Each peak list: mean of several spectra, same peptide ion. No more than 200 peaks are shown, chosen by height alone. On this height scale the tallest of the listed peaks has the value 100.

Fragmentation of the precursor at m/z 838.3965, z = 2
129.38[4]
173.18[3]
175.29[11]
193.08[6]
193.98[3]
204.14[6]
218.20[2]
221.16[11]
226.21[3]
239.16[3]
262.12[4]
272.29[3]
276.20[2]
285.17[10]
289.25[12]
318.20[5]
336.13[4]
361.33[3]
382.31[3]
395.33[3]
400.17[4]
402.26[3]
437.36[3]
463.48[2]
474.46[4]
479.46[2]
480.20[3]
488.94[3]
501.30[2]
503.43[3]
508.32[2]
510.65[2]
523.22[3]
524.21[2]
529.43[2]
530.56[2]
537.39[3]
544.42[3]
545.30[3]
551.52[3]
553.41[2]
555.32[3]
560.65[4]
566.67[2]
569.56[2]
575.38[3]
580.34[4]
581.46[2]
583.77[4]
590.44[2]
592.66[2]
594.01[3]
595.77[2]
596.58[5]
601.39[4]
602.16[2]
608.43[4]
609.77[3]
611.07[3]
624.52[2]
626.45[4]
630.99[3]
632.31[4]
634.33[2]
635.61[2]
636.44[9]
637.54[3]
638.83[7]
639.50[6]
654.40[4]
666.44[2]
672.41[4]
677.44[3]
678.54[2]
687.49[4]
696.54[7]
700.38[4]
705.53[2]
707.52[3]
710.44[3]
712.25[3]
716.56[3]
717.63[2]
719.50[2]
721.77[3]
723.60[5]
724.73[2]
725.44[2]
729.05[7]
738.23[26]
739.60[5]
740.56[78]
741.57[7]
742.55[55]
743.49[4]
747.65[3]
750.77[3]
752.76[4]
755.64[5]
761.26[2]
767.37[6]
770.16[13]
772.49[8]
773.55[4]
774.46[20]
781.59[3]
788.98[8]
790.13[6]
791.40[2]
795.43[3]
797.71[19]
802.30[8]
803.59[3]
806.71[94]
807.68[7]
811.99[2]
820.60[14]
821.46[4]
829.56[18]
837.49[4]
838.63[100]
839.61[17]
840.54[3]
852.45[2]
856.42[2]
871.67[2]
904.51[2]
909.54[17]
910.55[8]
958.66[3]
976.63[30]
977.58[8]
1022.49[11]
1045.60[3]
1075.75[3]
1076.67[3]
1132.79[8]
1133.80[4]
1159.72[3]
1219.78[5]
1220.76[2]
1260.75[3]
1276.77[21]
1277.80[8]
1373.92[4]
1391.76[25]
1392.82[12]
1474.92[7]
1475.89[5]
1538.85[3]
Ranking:
1) HM(+15.99)DGSGVHTYTLVSR, probability 99%
Elemental formula: C70H110N22O24S | Theoretical neutral mass: 1674.7784 Da | Matched intensity: 23% | Cleavages seen: 11 of 14 | From protein: Catalase isozyme 2 (CAT2, P12365) | Species: Zea mays
Peak identities: 175.29 -> y1, 285.17 -> b2, 361.33 -> y3, 400.17 -> b3, 474.46 -> y4, 575.38 -> y5, 700.38 -> b7, 742.55 -> b14-H2O^2+, 770.16 -> y14^2+, 829.56 -> parent-H2O^2+, 958.66 -> y8-H2O, 976.63 -> y8, 977.58 -> y8 isotope, 1075.75 -> y9, 1132.79 -> y10, 1133.80 -> y10 isotope, 1219.78 -> y11, 1220.76 -> y11 isotope, 1276.77 -> y12, 1277.80 -> y12 isotope, 1391.76 -> y13, 1392.82 -> y13 isotope, 1538.85 -> y14

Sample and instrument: Organism of origin: Zea mays. Fragmentation: HCD. Fragment masses are of low resolution, good to about 0.5 m/z.